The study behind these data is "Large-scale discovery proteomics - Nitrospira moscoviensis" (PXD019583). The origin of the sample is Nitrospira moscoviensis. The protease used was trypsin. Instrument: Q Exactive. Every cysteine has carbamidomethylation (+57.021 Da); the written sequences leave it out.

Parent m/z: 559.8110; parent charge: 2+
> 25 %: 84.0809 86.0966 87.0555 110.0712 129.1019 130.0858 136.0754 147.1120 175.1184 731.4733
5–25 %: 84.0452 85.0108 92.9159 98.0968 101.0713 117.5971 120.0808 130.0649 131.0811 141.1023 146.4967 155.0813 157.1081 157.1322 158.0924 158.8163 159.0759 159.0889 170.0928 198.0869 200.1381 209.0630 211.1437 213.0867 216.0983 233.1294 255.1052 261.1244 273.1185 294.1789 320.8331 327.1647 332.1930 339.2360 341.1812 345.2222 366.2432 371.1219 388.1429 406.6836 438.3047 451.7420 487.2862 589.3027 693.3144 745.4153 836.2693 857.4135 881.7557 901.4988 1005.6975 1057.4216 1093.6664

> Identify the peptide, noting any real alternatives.
TGNDPLKVFK
Conf.: 0.99

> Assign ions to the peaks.
84.0809 immonium K-NH3 | 86.0966 immonium L/I | 87.0555 immonium N | 120.0808 immonium F | 129.1019 y1-H2O | 130.0858 y1-NH3 | 131.0811 a2 | 147.1120 y1 | 159.0759 b2 | 255.1052 b3-H2O | 273.1185 b3 | 294.1789 y2 | 339.2360 internal PLK | 366.2432 y6++ | 371.1219 b4-NH3 | 388.1429 b4 | 438.3047 internal PLKV | 731.4733 y6

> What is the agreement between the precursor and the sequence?
The m/z calculates to 559.8139, so the error is -5.1 ppm.